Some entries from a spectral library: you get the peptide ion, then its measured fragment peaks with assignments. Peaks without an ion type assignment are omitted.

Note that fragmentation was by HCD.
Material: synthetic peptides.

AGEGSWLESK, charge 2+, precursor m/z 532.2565
129.066 48 b2
129.102 8 y1-H2O
130.086 4 y1-NH3
147.113 10 y1
159.076 13 internal GE-CO
159.092 9 immonium W
187.071 35 internal GE
216.134 6 y2-H2O
230.113 6 a3
234.145 52 y2
244.093 11 internal GEG
258.108 14 b3
274.120 5 internal SW
313.130 7 internal GSW-H2O
315.130 4 b4
331.140 7 internal GSW
345.177 30 y3-H2O
363.187 40 y3
444.225 5 internal GSWL
476.271 46 y4
487.733 13 y9-H2O²⁺
523.251 8 precursor-H2O²⁺
662.351 32 y5
749.383 26 y6
788.393 9 y7-H2O
806.404 100 y7
917.435 9 y8-H2O
935.447 21 y8
974.458 4 y9-H2O
992.468 29 y9
Reliability: 0.99

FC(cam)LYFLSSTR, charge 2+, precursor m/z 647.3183
120.081 85 immonium F
133.043 6 immonium C(cam)
136.076 9 immonium Y
158.092 4 y1-NH3
175.119 15 y1
233.165 4 internal FL-CO
246.127 26 internal C(cam)L-CO
249.159 6 internal LY-CO
259.140 8 y2-NH3
261.160 4 internal FL
274.122 12 internal C(cam)L
276.167 5 y2
277.154 12 internal LY
280.111 19 a2
283.143 7 internal YF-CO
308.106 78 b2
311.139 12 internal YF
346.173 7 y3-NH3
363.198 9 y3
421.190 16 b3
424.223 12 internal LYF
433.203 10 y4-NH3
437.185 9 internal C(cam)LY
450.230 30 y4
546.291 6 y5-NH3
563.314 37 y5
693.358 5 y6-NH3
710.383 75 y6
855.431 5 y7-H2O
856.424 5 y7-NH3
873.446 100 y7
968.522 5 y8-H2O
986.529 88 y8
1146.559 11 y9
Reliability: 0.99

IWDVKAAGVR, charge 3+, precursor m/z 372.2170
159.092 24 immonium W
175.119 12 y1
228.171 8 internal VK
272.176 17 a2
292.679 8 y6-NH3²⁺
300.170 8 b2
301.193 31 y6²⁺
302.113 32 internal WD
331.209 16 y3
350.727 39 y7²⁺
399.728 4 y8-NH3²⁺
401.181 5 internal WDV
402.246 34 y4
408.240 36 y8²⁺
414.237 4 internal DVKA
415.196 8 b3
473.283 100 y5
492.768 22 y9-NH3²⁺
501.279 88 y9²⁺
601.379 44 y6
700.447 19 y7
815.474 12 y8
Reliability: 0.99

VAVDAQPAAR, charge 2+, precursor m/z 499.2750
143.118 43 a2
171.113 95 b2
175.119 3 y1
187.108 3 internal VD-CO
200.103 5 internal AQ
215.103 13 internal VD
246.156 2 y2
270.182 14 b3
286.140 14 internal AVD
307.175 3 y6²⁺
315.130 4 internal DAQ
317.193 2 y3
357.177 14 internal AVDA
385.209 11 b4
397.224 2 y4-NH3
405.218 2 y8-H2O²⁺
405.713 2 y8-NH3²⁺
414.247 100 y4
428.251 3 a5
449.741 5 y9²⁺
456.246 5 b5
490.271 2 precursor-H2O²⁺
525.280 3 y5-NH3
542.306 29 y5
584.305 5 b6
596.316 1 y6-NH3
613.343 41 y6
711.345 2 y7-NH3
728.369 88 y7
827.438 59 y8
898.476 17 y9
Reliability: 0.99